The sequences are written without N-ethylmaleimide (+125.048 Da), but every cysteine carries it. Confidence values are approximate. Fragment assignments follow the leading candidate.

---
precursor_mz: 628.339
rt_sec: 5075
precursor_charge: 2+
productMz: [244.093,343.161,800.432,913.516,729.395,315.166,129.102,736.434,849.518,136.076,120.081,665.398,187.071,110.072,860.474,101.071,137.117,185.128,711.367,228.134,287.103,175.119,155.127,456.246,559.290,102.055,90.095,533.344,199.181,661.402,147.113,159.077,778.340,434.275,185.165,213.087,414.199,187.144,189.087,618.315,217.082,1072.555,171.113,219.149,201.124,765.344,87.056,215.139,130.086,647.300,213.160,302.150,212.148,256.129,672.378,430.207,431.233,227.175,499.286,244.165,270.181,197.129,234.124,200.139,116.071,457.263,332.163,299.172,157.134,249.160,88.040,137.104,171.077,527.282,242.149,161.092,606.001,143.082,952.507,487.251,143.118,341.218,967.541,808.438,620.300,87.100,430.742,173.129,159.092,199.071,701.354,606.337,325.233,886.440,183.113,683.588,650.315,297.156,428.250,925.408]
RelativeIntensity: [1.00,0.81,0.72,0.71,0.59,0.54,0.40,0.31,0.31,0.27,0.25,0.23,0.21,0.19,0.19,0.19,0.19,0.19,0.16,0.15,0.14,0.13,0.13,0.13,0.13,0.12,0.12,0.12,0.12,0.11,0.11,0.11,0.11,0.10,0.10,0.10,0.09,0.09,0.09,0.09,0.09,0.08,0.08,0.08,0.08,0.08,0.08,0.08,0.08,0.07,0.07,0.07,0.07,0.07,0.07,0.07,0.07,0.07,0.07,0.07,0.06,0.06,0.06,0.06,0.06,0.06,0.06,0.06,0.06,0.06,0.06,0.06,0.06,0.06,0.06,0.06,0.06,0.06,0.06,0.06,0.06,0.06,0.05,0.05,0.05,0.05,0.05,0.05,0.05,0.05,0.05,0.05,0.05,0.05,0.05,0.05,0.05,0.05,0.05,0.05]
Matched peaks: y1 +R[+10.0083] at 185.128 | y2 +M[+15.9949] at 332.163 | y3 +V at 431.233 | y4 +Q at 559.290 | y5 +L at 672.378 | y6 +G at 729.395 | y7 +A at 800.432 | y8 +I at 913.516 | y8^2 at 457.263 | b2 +DA at 187.071 | b3 +G at 244.093 | b4 +V at 343.161 | b5 +I at 456.246 | b6 +A at 527.282 | y6-CH4SO at 665.398 | y7-CH4SO at 736.434 | y8-CH4SO at 849.518 | a1 at 88.040 | a2 at 159.077 | a4 at 315.166 | a5 at 428.250 | a6 at 499.286 | int AGV at 228.134 | int IAG at 242.149 | int GVI at 270.181 | int GLQ at 299.172 | int LQV at 341.218 | imm(Q) at 101.071
Best match: DAGVIAGLQVM[+15.9949]R[+10.0083] (0.99)
Modified residues: oxidation on M11 and a heavy SILAC label on R12
Elemental formula: C46[13C]6H92N12[15N]4O17S
Share of listed intensity explained: 52%
Backbone bonds with an ion: 10 of 11
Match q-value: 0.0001
Protein: Endoplasmic reticulum chaperone BiP (Hsc70-3, P29844)
Location: 186-197
Precursor neutral mass: 1254.663 Da

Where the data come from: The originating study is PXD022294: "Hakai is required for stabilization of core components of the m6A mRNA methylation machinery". The sample analysed here came from Drosophila melanogaster. Recorded for this sample: strain: S2R+; material: cells; silac mix: Hakai knockdown (heavy) vs lacZ control knockdown (light), forward. Digestion: trypsin. Tandem mass spectra were obtained on Q Exactive Plus by means of HCD fragmentation.